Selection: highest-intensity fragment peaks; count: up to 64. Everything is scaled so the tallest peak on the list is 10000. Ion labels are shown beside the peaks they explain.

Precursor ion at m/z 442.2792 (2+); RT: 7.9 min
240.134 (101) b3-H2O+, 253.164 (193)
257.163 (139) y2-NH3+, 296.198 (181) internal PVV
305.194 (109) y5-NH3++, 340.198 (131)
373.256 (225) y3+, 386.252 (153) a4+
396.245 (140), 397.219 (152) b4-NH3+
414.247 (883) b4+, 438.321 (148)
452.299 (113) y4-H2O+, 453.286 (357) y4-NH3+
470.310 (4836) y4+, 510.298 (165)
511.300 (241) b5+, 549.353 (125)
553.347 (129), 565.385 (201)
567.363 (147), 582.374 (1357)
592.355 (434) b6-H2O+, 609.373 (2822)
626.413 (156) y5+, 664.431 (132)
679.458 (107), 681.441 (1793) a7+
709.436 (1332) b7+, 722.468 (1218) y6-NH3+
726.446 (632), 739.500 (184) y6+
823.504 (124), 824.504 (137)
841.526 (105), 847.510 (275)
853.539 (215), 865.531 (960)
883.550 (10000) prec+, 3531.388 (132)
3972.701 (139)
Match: GSLRPVVR
Estimated probability: 0.99
Mass error: +4.4 ppm
Matched intensity: 73%
Bond coverage: 5 of 7
Precursor neutral mass: 882.544 Da
Order not fixed by the main ion series: G1-S2

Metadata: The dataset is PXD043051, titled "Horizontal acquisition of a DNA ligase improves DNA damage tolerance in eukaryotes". The sample was obtained from Adineta vaga. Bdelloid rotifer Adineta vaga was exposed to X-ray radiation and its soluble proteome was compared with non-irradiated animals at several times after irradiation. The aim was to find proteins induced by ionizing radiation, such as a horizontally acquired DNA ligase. The proteins were cleaved with trypsin. Instrument of acquisition: timsTOF Pro.